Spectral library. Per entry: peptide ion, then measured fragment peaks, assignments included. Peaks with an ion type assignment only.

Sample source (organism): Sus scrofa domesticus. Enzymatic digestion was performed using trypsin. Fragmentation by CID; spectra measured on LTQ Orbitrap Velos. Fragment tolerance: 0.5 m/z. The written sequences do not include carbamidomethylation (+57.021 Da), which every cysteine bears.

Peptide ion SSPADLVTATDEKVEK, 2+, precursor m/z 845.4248
m=440.4 h=7 (b5-H2O)
m=503.4 h=14 (y4)
m=553.3 h=9 (b6-H2O)
m=614.4 h=5 (y5-H2O)
m=632.5 h=11 (y5)
m=652.4 h=7 (b7-H2O)
m=670.6 h=6 (b7)
m=674.7 h=10 (y12^2)
m=747.5 h=6 (y6)
m=758.7 h=53 (y14^2)
m=848.6 h=5 (y7)
m=919.6 h=20 (y8)
m=920.5 h=6 (y8+i)
m=1002.6 h=11 (y9-H2O)
m=1020.5 h=100 (y9)
m=1021.6 h=26 (y9+i)
m=1101.6 h=9 (y10-H2O)
m=1119.6 h=25 (y10)
m=1120.6 h=16 (y10+i)
m=1232.8 h=10 (y11)
Match probability: 90%

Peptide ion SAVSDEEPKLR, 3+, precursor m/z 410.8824
m=131.0 h=8 (a2)
m=159.0 h=10 (b2)
m=258.2 h=2 (b3)
m=358.4 h=6 (y9^3)
m=444.0 h=4 (y7^2)
m=460.0 h=2 (b5)
m=487.4 h=46 (y8^2)
m=537.0 h=100 (y9^2)
Match probability: 99%

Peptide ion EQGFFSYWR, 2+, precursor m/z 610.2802
m=175.2 h=3 (y1)
m=240.2 h=17 (b2-H2O)
m=258.2 h=4 (b2)
m=297.3 h=27 (b3-H2O or y4-H2O^2)
m=344.3 h=3 (y2-NH3)
m=361.3 h=42 (y2)
m=362.3 h=3 (y2+i)
m=444.2 h=71 (b4-H2O)
m=524.3 h=33 (y3)
m=678.4 h=5 (b6-H2O)
m=758.4 h=100 (y5)
m=759.5 h=16 (y5+i)
m=905.5 h=3 (y6)
m=962.5 h=25 (y7)
Match probability: 99%

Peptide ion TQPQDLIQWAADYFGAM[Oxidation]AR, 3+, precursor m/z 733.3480
m=464.5 h=11 (y4)
m=509.2 h=12 (y9^2)
m=521.2 h=37 (y5)
m=626.8 h=17 (b11^2)
m=668.6 h=35 (y6)
m=684.3 h=17 (b12^2)
m=796.5 h=29 (b7)
m=797.6 h=11 (b7+i)
m=946.6 h=30 (y8)
m=985.3 h=100 (y17^2)
m=999.5 h=15 (y9-H2O)
m=1367.8 h=21 (b12)
Match probability: 99%

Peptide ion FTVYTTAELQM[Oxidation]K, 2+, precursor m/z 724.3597
m=231.1 h=17 (b2-H2O)
m=294.3 h=18 (y2)
m=330.2 h=48 (b3-H2O)
m=404.3 h=27 (y3-H2O)
m=422.1 h=25 (y3)
m=483.3 h=30 (a4)
m=535.1 h=62 (y4)
m=536.2 h=22 (y4+i)
m=584.3 h=15 (a5)
m=594.2 h=16 (b5-H2O)
m=600.4 h=18 (y10^2)
m=612.5 h=16 (b5)
m=664.4 h=86 (y5)
m=665.4 h=27 (y5+i)
m=735.5 h=36 (y6)
m=836.6 h=72 (y7)
m=837.6 h=27 (y7+i)
m=920.5 h=15 (y8-NH3)
m=937.5 h=100 (y8)
m=938.4 h=52 (y8+i)
m=1008.6 h=20 (b9-H2O)
m=1100.7 h=79 (y9)
m=1101.7 h=28 (y9+i)
Match probability: 99%

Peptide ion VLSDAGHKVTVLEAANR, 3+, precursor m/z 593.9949
m=213.2 h=12 (b2)
m=360.4 h=11 (y3)
m=431.5 h=32 (y4)
m=432.4 h=4 (y4+i)
m=454.4 h=8 (b9^2)
m=505.1 h=6 (b10^2)
m=523.4 h=5 (y15^3)
m=545.4 h=8 (b11-H2O^2)
m=554.5 h=12 (b11^2)
m=560.3 h=49 (y5)
m=561.2 h=20 (y5+i)
m=611.3 h=8 (b12^2)
m=648.1 h=7 (y12^2)
m=673.5 h=33 (y6)
m=674.5 h=13 (y6+i)
m=675.6 h=13 (b13^2)
m=680.4 h=4 (b7)
m=683.7 h=17 (y13^2)
m=741.3 h=8 (y14^2)
m=772.6 h=13 (y7)
m=775.6 h=9 (y15-H2O^2)
m=784.7 h=100 (y15^2)
m=808.6 h=5 (b8)
m=841.3 h=9 (y16^2)
m=873.6 h=9 (y8)
m=874.5 h=5 (y8+i)
m=1008.7 h=5 (b10)
Match probability: 99%